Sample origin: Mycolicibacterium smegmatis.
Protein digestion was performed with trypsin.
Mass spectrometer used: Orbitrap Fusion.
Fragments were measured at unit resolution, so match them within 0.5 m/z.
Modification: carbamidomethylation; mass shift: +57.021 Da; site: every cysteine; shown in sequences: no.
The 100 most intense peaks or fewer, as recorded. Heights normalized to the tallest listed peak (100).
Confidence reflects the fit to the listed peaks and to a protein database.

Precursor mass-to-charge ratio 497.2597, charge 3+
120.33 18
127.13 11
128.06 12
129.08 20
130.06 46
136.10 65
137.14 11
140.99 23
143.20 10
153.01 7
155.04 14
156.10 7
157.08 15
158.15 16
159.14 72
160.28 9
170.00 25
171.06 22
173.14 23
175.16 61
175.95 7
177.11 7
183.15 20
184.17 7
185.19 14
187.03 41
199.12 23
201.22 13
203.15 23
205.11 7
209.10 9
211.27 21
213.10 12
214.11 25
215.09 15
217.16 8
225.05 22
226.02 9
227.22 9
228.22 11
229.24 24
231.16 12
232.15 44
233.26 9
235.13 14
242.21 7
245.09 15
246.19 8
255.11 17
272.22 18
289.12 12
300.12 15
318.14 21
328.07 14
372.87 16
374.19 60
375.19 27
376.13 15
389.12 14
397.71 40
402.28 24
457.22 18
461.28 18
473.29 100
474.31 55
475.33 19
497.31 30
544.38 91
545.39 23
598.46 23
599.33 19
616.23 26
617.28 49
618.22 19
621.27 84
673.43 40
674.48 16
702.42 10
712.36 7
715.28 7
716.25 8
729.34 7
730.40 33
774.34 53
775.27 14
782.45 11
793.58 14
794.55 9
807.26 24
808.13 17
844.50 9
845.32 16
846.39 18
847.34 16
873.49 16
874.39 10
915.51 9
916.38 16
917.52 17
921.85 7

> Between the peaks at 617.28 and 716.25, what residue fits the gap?
Difference 98.97, in line with valine (V) (residue mass 99.07).

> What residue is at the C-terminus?
R, that is, arginine.

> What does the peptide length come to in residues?
The peptide is 14 residues long.

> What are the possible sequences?
ADYGPLVTEAALNR
Probability correct: 0.99

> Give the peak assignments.
- 175.16: y1+
- 289.12: y2+
- 402.28: y3+
- 473.29: y4+
- 544.38: y5+
- 673.43: y6+
- 774.34: y7+
- 873.49: y8+
- 187.03: b2+
- 617.28: b6+
- 716.25: b7+
- 157.08: y1-H2O+
- 158.15: y1-NH3+
- 389.12: b4-H2O+
- 159.14: a2+
- 136.10: imm Y
- 545.39: y5+ M+1
- 618.22: b6+ M+1
- 674.48: y6+ M+1
- 775.27: y7+ M+1
- 874.39: y8+ M+1

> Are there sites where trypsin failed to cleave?
There are none.

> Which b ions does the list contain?
b2, b6 and b7.